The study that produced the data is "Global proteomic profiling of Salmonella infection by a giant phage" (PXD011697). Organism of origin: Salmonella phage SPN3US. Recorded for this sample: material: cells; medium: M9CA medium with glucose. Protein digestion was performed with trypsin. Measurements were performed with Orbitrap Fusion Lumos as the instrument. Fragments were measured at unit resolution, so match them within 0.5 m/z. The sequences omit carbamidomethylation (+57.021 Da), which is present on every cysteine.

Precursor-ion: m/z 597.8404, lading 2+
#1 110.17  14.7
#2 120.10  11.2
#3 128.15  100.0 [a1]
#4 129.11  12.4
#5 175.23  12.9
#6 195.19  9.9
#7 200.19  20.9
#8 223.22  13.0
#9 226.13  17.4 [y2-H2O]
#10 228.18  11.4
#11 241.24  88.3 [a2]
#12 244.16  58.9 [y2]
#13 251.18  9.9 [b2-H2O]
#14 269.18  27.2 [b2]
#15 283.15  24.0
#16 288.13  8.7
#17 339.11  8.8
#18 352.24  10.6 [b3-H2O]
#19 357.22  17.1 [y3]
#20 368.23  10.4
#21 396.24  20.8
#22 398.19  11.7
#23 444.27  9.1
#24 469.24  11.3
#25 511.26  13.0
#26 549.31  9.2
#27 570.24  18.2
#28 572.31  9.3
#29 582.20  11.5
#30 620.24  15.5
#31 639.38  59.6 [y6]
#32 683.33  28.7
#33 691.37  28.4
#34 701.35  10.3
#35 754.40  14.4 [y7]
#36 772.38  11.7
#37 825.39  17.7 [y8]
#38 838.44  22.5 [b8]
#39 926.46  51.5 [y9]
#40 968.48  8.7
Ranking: {"(ac)-LLTADPNALPK": "70%"}
Measured neutral mass: 1193.666 Da